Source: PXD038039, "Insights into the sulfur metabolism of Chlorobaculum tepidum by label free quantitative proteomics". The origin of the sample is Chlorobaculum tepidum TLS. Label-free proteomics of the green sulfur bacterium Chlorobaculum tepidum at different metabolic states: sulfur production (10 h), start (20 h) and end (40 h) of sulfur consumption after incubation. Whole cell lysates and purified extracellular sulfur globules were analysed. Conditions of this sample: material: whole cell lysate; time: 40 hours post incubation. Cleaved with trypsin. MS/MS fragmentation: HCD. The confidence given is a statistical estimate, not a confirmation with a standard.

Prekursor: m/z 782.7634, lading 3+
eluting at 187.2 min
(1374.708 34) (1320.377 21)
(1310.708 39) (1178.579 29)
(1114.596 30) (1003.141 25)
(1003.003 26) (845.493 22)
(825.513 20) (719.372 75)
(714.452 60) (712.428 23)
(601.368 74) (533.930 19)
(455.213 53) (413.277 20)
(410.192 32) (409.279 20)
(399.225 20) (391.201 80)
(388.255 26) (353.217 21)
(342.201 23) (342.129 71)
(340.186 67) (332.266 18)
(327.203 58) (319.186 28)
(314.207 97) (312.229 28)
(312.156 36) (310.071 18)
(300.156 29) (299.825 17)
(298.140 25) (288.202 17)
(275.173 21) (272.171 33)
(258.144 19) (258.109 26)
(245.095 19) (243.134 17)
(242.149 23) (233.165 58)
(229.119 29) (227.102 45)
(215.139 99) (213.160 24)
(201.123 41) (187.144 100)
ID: TLVVLGEIFPVDAM[+15.9949]MIGGVLQK
Conf.: highly likely
Mods: oxidation on M14
Formula: C107H180N24O30S2
Calculated mass: 2345.2739 Da
Matched intensity: 48%
Bonds covered: 12 of 21
Residues the ladder does not order: T1-L2, L5-E7, P10-V11, D12-M14, G17-V19, Q21-K22
Interpreted peaks: a2 = 187.144 | b2 = 215.139 | y2-NH3 = 258.144 | y2 = 275.173 | int. LGE = 300.156 | int. PVD = 312.156 | int. LVV = 312.229 | b3 = 314.207 | int. IGGV = 327.203 | y3 = 388.255 | int. VLGE = 399.225 | b4 = 413.277 | y6 = 601.368 | b7 = 712.428 | y7 = 714.452 | b8 = 825.513 | y8 = 845.493 | y21-NH3^2 = 1114.596 | y11 = 1178.579 | y13-CH4SO = 1310.708 | y13 = 1374.708